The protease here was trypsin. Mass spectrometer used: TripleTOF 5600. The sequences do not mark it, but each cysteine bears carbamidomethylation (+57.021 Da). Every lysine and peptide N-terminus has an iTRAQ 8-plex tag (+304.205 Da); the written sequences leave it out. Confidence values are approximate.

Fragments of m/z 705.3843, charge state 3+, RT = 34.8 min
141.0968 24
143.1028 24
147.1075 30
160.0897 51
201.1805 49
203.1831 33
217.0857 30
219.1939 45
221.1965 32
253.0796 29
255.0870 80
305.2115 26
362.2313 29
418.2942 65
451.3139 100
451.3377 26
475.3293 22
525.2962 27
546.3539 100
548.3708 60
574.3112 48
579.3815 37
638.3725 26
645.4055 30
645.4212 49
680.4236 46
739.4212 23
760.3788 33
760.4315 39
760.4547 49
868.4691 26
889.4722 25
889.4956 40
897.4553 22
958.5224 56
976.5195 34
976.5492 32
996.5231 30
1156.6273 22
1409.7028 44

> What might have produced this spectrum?
LGAVDESLSEETQK (confidence 99%)

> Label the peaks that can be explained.
mz,ion
451.31,y(1)
579.38,y(2)
680.42,y(3)
418.29,b(1)
546.35,b(3)
645.42,b(4)
760.45,b(5)
889.50,b(6)
976.52,b(7)
958.52,b(7)-H2O
305.21,cleaved tag

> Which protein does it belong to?
ERO1-like protein alpha (Ero1a, Q8R180), residues 136 to 149.

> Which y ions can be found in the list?
y1, y2 and y3.

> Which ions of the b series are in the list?
b1, b3, b4, b5, b6 and b7.

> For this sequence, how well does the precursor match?
Calc. m/z 705.3861, error -2.5 ppm.